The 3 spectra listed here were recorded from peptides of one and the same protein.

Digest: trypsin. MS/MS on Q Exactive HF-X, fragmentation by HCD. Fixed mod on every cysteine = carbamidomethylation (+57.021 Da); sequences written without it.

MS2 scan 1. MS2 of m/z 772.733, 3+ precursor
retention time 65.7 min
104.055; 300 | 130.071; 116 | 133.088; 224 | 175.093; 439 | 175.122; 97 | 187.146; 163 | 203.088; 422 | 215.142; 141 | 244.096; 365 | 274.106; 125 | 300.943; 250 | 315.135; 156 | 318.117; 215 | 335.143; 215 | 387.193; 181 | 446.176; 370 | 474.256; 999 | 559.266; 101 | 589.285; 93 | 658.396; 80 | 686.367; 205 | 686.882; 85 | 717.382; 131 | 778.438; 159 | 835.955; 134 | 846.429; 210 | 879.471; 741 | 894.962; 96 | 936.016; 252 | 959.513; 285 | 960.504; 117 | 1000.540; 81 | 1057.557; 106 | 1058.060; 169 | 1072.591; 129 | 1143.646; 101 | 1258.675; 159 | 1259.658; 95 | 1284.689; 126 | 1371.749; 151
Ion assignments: {"175.122": "y1 +R", "474.256": "y4 +PMA", "589.285": "y5 +D", "717.382": "y6 +K", "846.429": "y7 +E", "959.513": "y8 +L", "1072.591": "y9 +I", "1143.646": "y10 +A", "1258.675": "y11 +D", "1371.749": "y12 +L", "778.438": "y14^2+ +AI", "835.955": "y15^2+ +D", "879.471": "y16^2+ +S", "936.016": "y17^2+ +I", "1057.557": "y19^2+ +DQ", "203.088": "b2 +MA", "318.117": "b3 +D", "446.176": "b4 +Q", "559.266": "b5 +I", "175.093": "a2", "244.096": "int(DQ)", "274.106": "int(SDA)", "315.135": "int(ADQ)", "387.193": "int(ISDA)", "104.055": "immonium M", "1058.060": "y19^2+ isotope"}
Interpretation: MADQISDAILDAILEKDPMAR
Match confidence: almost certain

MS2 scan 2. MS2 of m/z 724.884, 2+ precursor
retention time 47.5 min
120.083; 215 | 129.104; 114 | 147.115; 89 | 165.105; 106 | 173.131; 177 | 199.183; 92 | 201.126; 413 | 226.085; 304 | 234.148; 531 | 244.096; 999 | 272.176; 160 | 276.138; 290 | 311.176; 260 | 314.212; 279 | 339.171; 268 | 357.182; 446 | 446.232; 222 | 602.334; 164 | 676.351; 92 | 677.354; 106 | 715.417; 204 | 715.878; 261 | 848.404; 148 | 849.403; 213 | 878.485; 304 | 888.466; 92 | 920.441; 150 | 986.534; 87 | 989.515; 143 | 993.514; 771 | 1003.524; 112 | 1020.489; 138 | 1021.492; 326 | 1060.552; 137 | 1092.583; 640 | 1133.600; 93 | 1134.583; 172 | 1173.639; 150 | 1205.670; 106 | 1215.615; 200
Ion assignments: {"147.115": "y1 +K", "234.148": "y2 +S", "446.232": "y4 +PD", "602.334": "y5 +R", "715.417": "y6 +L", "878.485": "y7 +Y", "993.514": "y8 +D", "1092.583": "y9 +V", "1205.670": "y10 +I", "244.096": "b2 +EN", "357.182": "b3 +I", "1215.615": "b10", "129.104": "y1-H2O", "226.085": "b2-H2O", "339.171": "b3-H2O", "715.878": "parent-H2O^2+"}
Interpretation: ENIVDYLRPDSK
Match confidence: almost certain

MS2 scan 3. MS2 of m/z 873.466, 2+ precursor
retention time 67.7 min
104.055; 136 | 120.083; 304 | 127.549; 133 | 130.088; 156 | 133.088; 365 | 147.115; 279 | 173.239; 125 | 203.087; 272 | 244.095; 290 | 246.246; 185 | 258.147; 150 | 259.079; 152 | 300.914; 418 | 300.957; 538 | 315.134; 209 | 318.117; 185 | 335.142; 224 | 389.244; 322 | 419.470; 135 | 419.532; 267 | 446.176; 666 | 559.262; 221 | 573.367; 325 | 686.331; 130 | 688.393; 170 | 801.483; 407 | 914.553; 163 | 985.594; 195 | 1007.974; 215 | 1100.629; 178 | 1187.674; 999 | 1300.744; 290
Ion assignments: {"147.115": "y1 +K", "389.244": "y3 +LE", "573.367": "y5 +AI", "688.393": "y6 +D", "801.483": "y7 +L", "914.553": "y8 +I", "985.594": "y9 +A", "1100.629": "y10 +D", "1187.674": "y11 +S", "1300.744": "y12 +I", "203.087": "b2 +MA", "318.117": "b3 +D", "446.176": "b4 +Q", "559.262": "b5 +I", "130.088": "y1-NH3", "258.147": "y2-H2O", "244.095": "int(DQ)", "315.134": "int(ADQ)", "104.055": "immonium M"}
Interpretation: MADQISDAILDAILEK
Match confidence: almost certain

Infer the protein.
S-adenosylmethionine synthase (metK, A0A1D2LKG8, Brochothrix thermosphacta).

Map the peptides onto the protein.
MADQISDAILDAILEK (21-36), MADQISDAILDAILEKDPMAR (21-41), ENIVDYLRPDSK (168-179).

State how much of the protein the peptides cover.
Out of 398 residues, 33; that is 8%.